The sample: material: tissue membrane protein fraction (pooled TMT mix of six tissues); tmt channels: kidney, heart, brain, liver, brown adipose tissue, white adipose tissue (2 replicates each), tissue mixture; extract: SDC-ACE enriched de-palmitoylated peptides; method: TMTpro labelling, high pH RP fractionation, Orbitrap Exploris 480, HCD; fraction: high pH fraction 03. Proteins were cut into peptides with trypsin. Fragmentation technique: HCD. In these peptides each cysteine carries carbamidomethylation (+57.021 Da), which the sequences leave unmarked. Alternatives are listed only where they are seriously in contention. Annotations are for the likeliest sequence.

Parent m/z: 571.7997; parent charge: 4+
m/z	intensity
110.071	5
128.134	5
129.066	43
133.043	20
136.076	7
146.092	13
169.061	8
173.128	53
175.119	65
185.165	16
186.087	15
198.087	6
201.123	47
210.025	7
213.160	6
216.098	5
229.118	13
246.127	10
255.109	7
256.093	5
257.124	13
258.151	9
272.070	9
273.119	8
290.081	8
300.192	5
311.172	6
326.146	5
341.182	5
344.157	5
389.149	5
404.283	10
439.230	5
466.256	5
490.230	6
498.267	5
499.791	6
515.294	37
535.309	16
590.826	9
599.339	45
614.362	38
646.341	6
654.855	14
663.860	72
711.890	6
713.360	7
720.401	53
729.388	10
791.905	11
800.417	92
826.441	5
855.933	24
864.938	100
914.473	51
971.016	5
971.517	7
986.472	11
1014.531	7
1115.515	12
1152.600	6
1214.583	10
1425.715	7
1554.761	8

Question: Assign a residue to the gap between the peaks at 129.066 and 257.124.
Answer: Delta = 128.058; match: glutamine (Q) (residue mass 128.059).

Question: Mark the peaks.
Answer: {"175.119": "y(1) +R", "515.294": "y(4) +PKD", "258.151": "y(4)++", "614.362": "y(5) +V", "729.388": "y(6) +D", "499.791": "y(8)++ +LR", "535.309": "y(9)++ +A", "599.339": "y(10)++ +Q", "663.860": "y(11)++ +E", "720.401": "y(12)++ +L", "800.417": "y(13)++ +C", "864.938": "y(14)++ +E", "914.473": "y(15)++ +V", "971.016": "y(16)++ +L", "1014.531": "y(17)++ +S", "129.066": "b(2) +AG", "257.124": "b(3) +Q", "344.157": "b(4) +S", "273.119": "y(2)-NH3", "498.267": "y(4)-NH3", "590.826": "y(10)-NH3++", "654.855": "y(11)-H2O++", "711.890": "y(12)-NH3++", "791.905": "y(13)-NH3++", "855.933": "y(14)-H2O++", "326.146": "b(4)-H2O", "439.230": "b(5)-H2O", "173.128": "int SL-CO", "185.165": "int LV-CO", "186.087": "int GQ", "198.087": "int QS-H2O", "201.123": "int SL", "213.160": "int LV", "216.098": "int QS", "229.118": "int VE", "272.070": "int EC-H2O", "290.081": "int EC", "300.192": "int SLV", "341.182": "int PKD", "389.149": "int VEC", "133.043": "C(cam) immonium", "971.517": "y(16)++ 13C"}

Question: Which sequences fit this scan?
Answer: AGQSLVECLEQALRDVPKDR, confident, 99%

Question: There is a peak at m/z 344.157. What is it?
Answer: The peak at m/z 344.157 is assigned to b(4), which represents the first 4 residues (AGQS), charge 1+.

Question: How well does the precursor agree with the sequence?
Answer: Calculation gives m/z 571.7983, hence an error of +2.4 ppm.

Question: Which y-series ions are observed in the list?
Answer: y1, y4, y5, y6, y8, y9, y10, y11, y12, y13, y14, y15, y16 and y17.

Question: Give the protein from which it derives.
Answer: Ectonucleoside triphosphate diphosphohydrolase 2 (Entpd2, O55026, Mus musculus), residues 92 to 111.